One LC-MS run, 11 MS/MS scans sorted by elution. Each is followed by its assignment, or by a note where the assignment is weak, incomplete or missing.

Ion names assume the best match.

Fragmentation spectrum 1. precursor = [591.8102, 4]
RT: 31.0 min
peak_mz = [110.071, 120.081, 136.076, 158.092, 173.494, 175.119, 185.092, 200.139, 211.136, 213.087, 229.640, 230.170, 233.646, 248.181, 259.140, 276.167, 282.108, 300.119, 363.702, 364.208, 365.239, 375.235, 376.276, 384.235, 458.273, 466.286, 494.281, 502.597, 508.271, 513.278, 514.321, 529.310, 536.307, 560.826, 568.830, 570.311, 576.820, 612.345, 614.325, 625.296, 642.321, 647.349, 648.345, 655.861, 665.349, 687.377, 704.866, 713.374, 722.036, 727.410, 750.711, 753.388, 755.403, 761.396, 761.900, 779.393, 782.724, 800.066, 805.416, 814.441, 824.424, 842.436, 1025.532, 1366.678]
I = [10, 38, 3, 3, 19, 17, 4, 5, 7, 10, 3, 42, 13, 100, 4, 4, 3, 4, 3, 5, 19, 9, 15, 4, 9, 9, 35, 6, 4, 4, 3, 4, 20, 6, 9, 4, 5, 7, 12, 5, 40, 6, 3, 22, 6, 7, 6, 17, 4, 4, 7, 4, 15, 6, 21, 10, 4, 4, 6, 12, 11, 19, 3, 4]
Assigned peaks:
376.276,y1 +K[TMT6plex]
536.307,y2 +C[Carbamidomethyl]
665.349,y3 +E
779.393,y4 +N
568.830,y5²⁺ +K[TMT6plex]
612.345,y6²⁺ +S
655.861,y7²⁺ +S
713.374,y8²⁺ +D
761.900,y9²⁺ +P
508.271,y9³⁺
805.416,y10²⁺ +S
384.235,b3 +NLR
513.278,b4 +E
642.321,b5 +E
755.403,b6 +I
842.436,b7 +S
704.866,y8-NH3²⁺
753.388,y9-NH3²⁺
625.296,b5-NH3
824.424,b7-H2O
200.139,a2
614.325,a5
727.410,a6
814.441,a7
282.108,SPD-H2O internal
300.119,SPD internal
230.170,whole tag
Best candidate: NLREEISPDSSK[TMT6plex]NEC[Carbamidomethyl]K[TMT6plex]
Match confidence: firm, 99%
Molecular formula: C92[13C]8H168N26[15N]2O35S; Calculated mass: 2363.2157 Da; Matched intensity: 45%; Measured neutral mass: 2363.212 Da; Order not fixed by the main ion series: N1-R3

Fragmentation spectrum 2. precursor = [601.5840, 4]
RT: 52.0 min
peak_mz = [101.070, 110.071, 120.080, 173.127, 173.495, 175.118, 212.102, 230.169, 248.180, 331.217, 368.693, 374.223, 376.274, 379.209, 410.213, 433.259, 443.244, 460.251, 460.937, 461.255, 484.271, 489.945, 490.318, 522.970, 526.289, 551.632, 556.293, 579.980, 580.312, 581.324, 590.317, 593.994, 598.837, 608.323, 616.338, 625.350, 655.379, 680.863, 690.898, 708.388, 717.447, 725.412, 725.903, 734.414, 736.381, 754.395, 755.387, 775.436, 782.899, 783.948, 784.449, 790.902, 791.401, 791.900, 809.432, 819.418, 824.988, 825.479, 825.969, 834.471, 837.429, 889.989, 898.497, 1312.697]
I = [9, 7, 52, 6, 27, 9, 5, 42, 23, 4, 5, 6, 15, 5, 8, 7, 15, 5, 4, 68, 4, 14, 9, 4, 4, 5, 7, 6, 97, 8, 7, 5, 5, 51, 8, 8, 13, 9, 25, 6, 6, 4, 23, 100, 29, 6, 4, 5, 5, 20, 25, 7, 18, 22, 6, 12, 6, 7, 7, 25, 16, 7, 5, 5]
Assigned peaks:
376.274,y1 +K[TMT6plex]
490.318,y2 +N
717.447,y4 +NL
598.837,y7²⁺ +H[Carbamidomethyl]RE
655.379,y8²⁺ +L
690.898,y9²⁺ +A
460.937,y9³⁺
734.414,y10²⁺ +S
489.945,y10³⁺
783.948,y11²⁺ +V
522.970,y11³⁺
834.471,y12²⁺ +T
898.497,y13²⁺ +Q
374.223,b2 +[TMT6plex]-GS
461.255,b3 +S
608.323,b4 +F
736.381,b5 +Q
837.429,b6 +T
725.412,y10-H2O²⁺
725.903,y10-NH3²⁺
775.436,y11-NH3²⁺
889.989,y13-NH3²⁺
443.244,b3-H2O
590.317,b4-H2O
819.418,b6-H2O
433.259,a3
708.388,a5
809.432,a6
379.209,ALH[Carbamidomethyl] internal
101.070,immonium Q
110.071,immonium H
120.080,immonium F
230.169,whole tag
784.449,y11²⁺+i
Best candidate: [TMT6plex]-GSSFQTVSALH[Carbamidomethyl]RENLNK[TMT6plex]
Match confidence: fair, 70%
Measured neutral mass: 2402.307 Da

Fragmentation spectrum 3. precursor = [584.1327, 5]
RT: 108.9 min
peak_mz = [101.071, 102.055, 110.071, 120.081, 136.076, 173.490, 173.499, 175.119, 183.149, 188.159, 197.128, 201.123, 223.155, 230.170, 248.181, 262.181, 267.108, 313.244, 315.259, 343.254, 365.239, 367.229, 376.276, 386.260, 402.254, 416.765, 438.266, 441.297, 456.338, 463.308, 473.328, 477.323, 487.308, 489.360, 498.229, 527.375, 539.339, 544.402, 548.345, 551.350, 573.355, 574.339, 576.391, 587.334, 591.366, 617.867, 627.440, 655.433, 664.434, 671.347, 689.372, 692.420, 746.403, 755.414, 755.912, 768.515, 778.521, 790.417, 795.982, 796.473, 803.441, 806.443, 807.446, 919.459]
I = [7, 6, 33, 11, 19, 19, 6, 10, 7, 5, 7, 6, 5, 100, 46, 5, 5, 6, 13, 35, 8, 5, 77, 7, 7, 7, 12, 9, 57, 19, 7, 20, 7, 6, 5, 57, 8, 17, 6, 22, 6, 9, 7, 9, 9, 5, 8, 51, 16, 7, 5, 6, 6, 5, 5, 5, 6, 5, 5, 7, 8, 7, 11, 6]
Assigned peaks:
376.276,y1 +K[TMT6plex]
477.323,y2 +T
591.366,y3 +N
807.446,y5 +TD
755.414,y9²⁺
343.254,b1 +[TMT6plex]-I
456.338,b2 +L
527.375,b3 +A
655.433,b4 +Q
768.515,b5 +I
573.355,y3-H2O
574.339,y3-NH3
689.372,y4-NH3
790.417,y5-NH3
919.459,y6-NH3
746.403,y9-H2O²⁺
803.441,y10-NH3²⁺
315.259,a1
627.440,a4
267.108,EH internal
487.308,K[TMT6plex]E internal
101.071,immonium Q
102.055,immonium E
110.071,immonium H
230.170,whole tag
755.912,y9²⁺+i
Best candidate: [TMT6plex]-ILAQITGTEHLK[TMT6plex]ESETDNTK[TMT6plex] at M+1
Match confidence: firm, 99%
Molecular formula: C118[13C]12H218N29[15N]3O42; Calculated mass: 2914.6220 Da; Matched intensity: 60%; Protein match: PDZ and LIM domain 5 (PDLIM5, A0A8D1KNL1); Measured neutral mass: 2915.627 Da (M+1 peak); Order not fixed by the main ion series: T6-L11, K12-E15, T16-D17

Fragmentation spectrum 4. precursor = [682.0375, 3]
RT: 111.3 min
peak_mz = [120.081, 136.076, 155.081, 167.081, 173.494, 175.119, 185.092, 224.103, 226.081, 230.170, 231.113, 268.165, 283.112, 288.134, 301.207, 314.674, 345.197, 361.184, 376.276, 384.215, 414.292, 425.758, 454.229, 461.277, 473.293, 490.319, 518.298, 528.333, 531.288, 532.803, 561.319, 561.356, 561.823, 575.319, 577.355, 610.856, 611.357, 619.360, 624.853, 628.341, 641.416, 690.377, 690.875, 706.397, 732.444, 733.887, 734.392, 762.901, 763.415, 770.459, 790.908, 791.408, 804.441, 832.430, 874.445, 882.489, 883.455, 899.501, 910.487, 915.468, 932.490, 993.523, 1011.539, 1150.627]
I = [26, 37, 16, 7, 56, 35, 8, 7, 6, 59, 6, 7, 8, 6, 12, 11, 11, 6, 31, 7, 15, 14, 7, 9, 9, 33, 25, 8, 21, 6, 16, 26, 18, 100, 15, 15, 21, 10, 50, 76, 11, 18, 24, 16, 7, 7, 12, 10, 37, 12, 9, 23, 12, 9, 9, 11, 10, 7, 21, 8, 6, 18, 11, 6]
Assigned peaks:
376.276,y1 +K[TMT6plex]
490.319,y2 +N
561.356,y3 +A
804.441,y5 +NE
301.207,b1 +[TMT6plex]-A
414.292,b2 +I
577.355,b3 +Y
706.397,b4 +E
763.415,b5 +G
910.487,b6 +F
1011.539,b7 +T
473.293,y2-NH3
915.468,y6-NH3
993.523,b7-H2O
882.489,a6
120.081,immonium F
136.076,immonium Y
230.170,whole tag
Best candidate: [TMT6plex]-AIYEGFTVQNEANK[TMT6plex] at M+2
Match confidence: firm, 99%
Molecular formula: C86[13C]8H146N20[15N]2O28; Calculated mass: 2041.0886 Da; Matched intensity: 34%; Measured neutral mass: 2043.091 Da (M+2 peak); Order not fixed by the main ion series: V8-Q9, N10-E11

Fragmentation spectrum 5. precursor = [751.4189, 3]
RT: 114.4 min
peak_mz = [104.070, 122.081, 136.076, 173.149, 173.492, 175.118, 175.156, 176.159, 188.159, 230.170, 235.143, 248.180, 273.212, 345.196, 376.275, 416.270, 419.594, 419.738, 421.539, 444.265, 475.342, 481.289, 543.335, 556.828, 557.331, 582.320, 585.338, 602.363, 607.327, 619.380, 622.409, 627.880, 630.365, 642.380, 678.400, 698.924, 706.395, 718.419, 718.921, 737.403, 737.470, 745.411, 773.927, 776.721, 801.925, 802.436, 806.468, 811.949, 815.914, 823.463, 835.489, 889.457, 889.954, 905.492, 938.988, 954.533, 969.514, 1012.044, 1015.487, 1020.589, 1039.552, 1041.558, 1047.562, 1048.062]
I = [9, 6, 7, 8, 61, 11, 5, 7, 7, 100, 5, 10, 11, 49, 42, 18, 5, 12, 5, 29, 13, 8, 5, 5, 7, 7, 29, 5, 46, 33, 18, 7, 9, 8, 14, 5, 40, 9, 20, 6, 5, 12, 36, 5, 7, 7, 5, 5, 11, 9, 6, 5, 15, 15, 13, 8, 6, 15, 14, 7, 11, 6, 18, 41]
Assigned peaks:
376.275,y1 +K[TMT6plex]
475.342,y2 +V
622.409,y3 +F
619.380,y6²⁺ +K[TMT6plex]EE
773.927,y9²⁺ +PDD[Dehydrated]
823.463,y10²⁺ +V
954.533,y12²⁺ +VY
345.196,b1 +[TMT6plex]-D
444.265,b2 +V
607.327,b3 +Y
706.395,b4 +V
1015.487,b7 +PDD[Dehydrated]
815.914,b10²⁺ +K[TMT6plex]EE
889.457,b11²⁺ +F
938.988,b12²⁺ +V
416.270,a2
678.400,a4
745.411,precursor-H2O³⁺
136.076,immonium Y
230.170,whole tag
Best candidate: [TMT6plex]-DVYVPDD[Dehydrated]K[TMT6plex]EEFVK[TMT6plex]
Match confidence: tentative, 45%
Lower-ranked matches: [TMT6plex]-DVYVPD[Dehydrated]DK[TMT6plex]EEFVK[TMT6plex] (tentative, 45%)
The peaks do not settle the modification site.
Measured neutral mass: 2251.235 Da

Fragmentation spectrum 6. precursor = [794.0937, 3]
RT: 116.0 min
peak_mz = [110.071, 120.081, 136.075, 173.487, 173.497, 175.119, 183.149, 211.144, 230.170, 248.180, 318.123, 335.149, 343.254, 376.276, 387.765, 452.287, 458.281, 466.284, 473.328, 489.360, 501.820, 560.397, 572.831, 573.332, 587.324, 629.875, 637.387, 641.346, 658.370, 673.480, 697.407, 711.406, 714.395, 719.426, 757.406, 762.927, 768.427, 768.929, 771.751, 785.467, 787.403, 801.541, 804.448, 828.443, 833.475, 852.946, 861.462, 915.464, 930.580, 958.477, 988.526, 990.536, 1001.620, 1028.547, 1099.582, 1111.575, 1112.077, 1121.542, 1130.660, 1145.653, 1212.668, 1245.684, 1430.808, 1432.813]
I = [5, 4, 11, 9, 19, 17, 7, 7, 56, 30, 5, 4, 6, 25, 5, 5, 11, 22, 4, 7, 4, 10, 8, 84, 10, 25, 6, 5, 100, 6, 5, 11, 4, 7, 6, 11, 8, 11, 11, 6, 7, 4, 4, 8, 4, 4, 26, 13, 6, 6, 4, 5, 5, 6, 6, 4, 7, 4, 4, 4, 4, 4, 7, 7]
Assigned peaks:
175.119,y1 +R
335.149,y2 +C[Carbamidomethyl]
658.370,y5 +PLI
958.477,y8 +NAD
1121.542,y9 +Y
466.284,b4²⁺
1145.653,b6 +VD
573.332,b6²⁺
629.875,b7²⁺ +L
711.406,b8²⁺ +Y
768.427,b9²⁺ +N
861.462,b11²⁺ +AD
318.123,y2-NH3
641.346,y5-NH3
852.946,b11-NH3²⁺
673.480,a2
183.149,PL-CO internal
211.144,PL internal
136.075,immonium Y
230.170,whole tag
768.929,b9²⁺+i
Best candidate: [TMT6plex]-NK[TMT6plex]TEVDLYNADPLIC[Carbamidomethyl]R at M+1
Match confidence: firm, 99%
Molecular formula: C98[13C]8H173N25[15N]2O32S; Calculated mass: 2378.2670 Da; Matched intensity: 56%; Measured neutral mass: 2379.259 Da (M+1 peak); Order not fixed by the main ion series: N1-E4, V5-D6, A10-D11, P12-I14

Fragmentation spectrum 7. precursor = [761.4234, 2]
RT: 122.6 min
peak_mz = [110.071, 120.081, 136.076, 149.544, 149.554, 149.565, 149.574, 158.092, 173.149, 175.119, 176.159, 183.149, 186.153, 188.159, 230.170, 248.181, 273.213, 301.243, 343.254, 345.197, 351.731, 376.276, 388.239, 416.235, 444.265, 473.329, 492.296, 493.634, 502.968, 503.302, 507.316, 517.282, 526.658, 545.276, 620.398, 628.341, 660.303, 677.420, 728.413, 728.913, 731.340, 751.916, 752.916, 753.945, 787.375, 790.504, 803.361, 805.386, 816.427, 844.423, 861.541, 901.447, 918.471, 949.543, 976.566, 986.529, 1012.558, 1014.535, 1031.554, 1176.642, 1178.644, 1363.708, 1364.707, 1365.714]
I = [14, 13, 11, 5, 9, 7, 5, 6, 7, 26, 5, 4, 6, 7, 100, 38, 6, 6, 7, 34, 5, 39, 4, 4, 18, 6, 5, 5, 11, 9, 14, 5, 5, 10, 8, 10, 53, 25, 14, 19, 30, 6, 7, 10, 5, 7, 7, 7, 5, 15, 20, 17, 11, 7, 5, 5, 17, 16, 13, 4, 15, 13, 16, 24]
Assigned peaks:
376.276,y1 +K[TMT6plex]
507.316,y2 +M
620.398,y3 +L
677.420,y4 +G
790.504,y5 +I
861.541,y6 +A
976.566,y7 +D
1176.642,y9 +AE
345.197,b1 +[TMT6plex]-D
416.235,b2 +A
545.276,b3 +E
660.303,b4 +D
731.340,b5 +A
844.423,b6 +I
901.447,b7 +G
1014.535,b8 +L
388.239,a2
517.282,a3
816.427,a6
986.529,a8
751.916,precursor-H2O²⁺
230.170,whole tag
Best candidate: [TMT6plex]-DAEDAIGLMK[TMT6plex] at M+1
Match confidence: firm, 99%
Molecular formula: C60[13C]8H115N13[15N]2O21S; Calculated mass: 1519.8322 Da; Matched intensity: 49%; Measured neutral mass: 1520.832 Da (M+1 peak); Order not fixed by the main ion series: none

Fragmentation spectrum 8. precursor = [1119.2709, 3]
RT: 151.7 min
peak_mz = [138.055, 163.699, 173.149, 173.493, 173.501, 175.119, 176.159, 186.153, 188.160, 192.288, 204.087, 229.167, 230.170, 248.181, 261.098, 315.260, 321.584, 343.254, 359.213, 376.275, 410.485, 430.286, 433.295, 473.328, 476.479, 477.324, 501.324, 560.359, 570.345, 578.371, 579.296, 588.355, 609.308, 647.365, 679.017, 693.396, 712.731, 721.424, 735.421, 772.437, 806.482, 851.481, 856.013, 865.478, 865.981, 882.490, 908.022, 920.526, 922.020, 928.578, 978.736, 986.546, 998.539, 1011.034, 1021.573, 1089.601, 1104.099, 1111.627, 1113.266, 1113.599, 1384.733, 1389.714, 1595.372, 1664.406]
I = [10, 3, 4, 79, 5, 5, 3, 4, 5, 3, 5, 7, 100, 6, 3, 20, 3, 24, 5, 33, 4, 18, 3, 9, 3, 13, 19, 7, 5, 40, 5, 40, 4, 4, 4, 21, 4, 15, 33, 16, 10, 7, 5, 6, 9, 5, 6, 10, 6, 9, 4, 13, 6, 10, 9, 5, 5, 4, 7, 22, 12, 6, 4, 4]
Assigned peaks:
376.275,y1 +K[TMT6plex]
477.324,y2 +T
578.371,y3 +T
693.396,y4 +D
806.482,y5 +L
920.526,y6 +N
1021.573,y7 +T
343.254,b1 +[TMT6plex]-L
430.286,b2 +S
501.324,b3 +A
588.355,b4 +S
772.437,b6 +PS
998.539,b8 +PE
735.421,b11²⁺ +GGK[TMT6plex]
865.478,b13²⁺ +PY
922.020,b14²⁺ +L
986.546,b15²⁺ +E
560.359,y3-H2O
1113.599,y15-NH3²⁺
570.345,b4-H2O
851.481,b7-H2O
315.260,a1
473.328,a3
1113.266,precursor-NH3³⁺
230.170,whole tag
865.981,b13²⁺+i
Best candidate: [TMT6plex]-LSASPSPEGGK[TMT6plex]PYLESFQTNLDTTK[TMT6plex] at M+1
Match confidence: good, 85%
Lower-ranked matches: [TMT6plex]-LSASPSPEGGK[TMT6plex]PYLESFQ[Deamidated]TNLDTTK[TMT6plex] (speculative, 15%)
A deamidated peptide is hard to tell from a heavier isotope of the unmodified one.
Molecular formula: C141[13C]12H243N32[15N]3O48; Calculated mass: 3353.7963 Da; Matched intensity: 64%; Protein match: Reticulon (RTN4, A0A8D1UIZ3); Measured neutral mass: 3354.791 Da (M+1 peak); Order not fixed by the main ion series: P5-S6, P7-E8, G9-K11, P12-Y13, S16-Q18

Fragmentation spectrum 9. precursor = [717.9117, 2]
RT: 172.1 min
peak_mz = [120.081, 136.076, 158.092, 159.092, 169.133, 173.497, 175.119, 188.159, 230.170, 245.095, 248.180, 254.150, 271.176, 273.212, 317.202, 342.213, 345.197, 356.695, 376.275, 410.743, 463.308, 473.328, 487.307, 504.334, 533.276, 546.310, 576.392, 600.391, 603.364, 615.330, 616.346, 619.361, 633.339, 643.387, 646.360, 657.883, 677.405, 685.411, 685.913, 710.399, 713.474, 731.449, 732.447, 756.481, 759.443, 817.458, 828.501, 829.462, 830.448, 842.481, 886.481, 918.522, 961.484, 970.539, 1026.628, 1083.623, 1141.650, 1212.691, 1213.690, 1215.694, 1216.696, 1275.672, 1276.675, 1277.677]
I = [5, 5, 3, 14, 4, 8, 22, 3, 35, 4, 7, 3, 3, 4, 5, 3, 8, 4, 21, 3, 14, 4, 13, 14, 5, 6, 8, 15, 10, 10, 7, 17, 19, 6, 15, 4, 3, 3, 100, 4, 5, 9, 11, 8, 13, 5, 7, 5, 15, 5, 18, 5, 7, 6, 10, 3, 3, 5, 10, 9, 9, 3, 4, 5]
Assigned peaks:
175.119,y1 +R
603.364,y5
817.458,y7 +VD
317.202,b1 +[TMT6plex]-S
616.346,b4 +LAD
830.448,b6 +VD
961.484,b7 +M
158.092,y1-NH3
342.213,y3-NH3
473.328,a3
230.170,whole tag
Best candidate: [TMT6plex]-SLADVDMILAR at M+2
Match confidence: tentative, 55%
Measured neutral mass: 1433.809 Da (M+2 peak)

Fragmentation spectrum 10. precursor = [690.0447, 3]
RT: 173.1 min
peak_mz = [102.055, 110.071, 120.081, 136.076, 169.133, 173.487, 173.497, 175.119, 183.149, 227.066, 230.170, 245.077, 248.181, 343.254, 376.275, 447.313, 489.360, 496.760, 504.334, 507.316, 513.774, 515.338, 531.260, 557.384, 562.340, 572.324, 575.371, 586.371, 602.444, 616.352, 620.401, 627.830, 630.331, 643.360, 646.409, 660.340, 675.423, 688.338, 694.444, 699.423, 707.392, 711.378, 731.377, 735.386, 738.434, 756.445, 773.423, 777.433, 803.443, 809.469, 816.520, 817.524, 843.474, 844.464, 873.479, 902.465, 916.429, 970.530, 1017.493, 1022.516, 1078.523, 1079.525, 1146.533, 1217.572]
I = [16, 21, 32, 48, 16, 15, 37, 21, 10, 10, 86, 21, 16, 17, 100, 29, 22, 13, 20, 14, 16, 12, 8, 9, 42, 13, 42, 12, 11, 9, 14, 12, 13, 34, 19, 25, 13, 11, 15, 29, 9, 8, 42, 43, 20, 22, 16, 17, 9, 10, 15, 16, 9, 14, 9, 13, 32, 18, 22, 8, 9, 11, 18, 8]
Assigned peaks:
376.275,y1 +K[TMT6plex]
562.340,y3 +GE
675.423,y4 +L
572.324,b3 +[TMT6plex]-VEN
643.360,b4 +A
756.445,b5 +I
843.474,b6 +S
738.434,b5-H2O
102.055,immonium E
120.081,immonium F
230.170,whole tag
Best candidate: [TMT6plex]-VENAISTANDFLGEK[TMT6plex] at M+2
Match confidence: firm, 98%
Molecular formula: C85[13C]8H150N20[15N]2O30; Calculated mass: 2065.1097 Da; Matched intensity: 29%; Measured neutral mass: 2067.112 Da (M+2 peak); Order not fixed by the main ion series: V1-N3, T7-F11, G13-E14

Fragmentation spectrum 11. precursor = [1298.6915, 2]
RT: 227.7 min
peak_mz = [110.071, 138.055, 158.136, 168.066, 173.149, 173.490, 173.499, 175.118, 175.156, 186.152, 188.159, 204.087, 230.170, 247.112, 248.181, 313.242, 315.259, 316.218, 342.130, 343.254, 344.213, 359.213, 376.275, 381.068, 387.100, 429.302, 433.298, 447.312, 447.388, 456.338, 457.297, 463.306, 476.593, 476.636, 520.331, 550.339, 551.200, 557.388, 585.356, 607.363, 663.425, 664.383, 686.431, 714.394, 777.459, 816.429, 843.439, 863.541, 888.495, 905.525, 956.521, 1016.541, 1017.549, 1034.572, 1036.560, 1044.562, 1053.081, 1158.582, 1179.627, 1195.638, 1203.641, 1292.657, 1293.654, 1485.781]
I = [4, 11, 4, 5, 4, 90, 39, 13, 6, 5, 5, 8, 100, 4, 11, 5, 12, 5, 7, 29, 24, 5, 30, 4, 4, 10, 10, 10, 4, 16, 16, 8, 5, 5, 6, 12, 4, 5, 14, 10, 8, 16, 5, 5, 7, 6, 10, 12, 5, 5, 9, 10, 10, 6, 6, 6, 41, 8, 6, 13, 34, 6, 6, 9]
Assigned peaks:
376.275,y1 +K[TMT6plex]
463.306,y2 +S
550.339,y3 +S
663.425,y4 +L
863.541,y6 +SL
343.254,b1 +[TMT6plex]-L
456.338,b2 +L
557.388,b3 +T
686.431,b4 +E
1016.541,b7 +TND
1292.657,b9 +FE
315.259,a1
230.170,whole tag
1017.549,b7+i
1293.654,b9+i
Best candidate: [TMT6plex]-LLTETNDFEPDEVSLLSSK[TMT6plex] at M+1
Match confidence: firm, 99%
Molecular formula: C109[13C]8H189N23[15N]2O40; Calculated mass: 2594.3733 Da; Matched intensity: 33%; Measured neutral mass: 2595.368 Da (M+1 peak); Order not fixed by the main ion series: T5-D7, F8-E9, P10-V13, S14-L15

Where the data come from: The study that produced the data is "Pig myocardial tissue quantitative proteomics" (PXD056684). The sample was taken from Sus scrofa domesticus. Myocardial proteins were digested with trypsin on 30K filters and labelled with TMT10plex. Peptides were separated on a 50 cm C18 nano-column with a 300 min gradient and analysed on an Orbitrap Fusion by DDA with HCD fragmentation. Sample details: strain: Large White; material: myocardial tissue. Proteolytic enzyme: trypsin. Data were collected with HCD fragmentation on Orbitrap Fusion.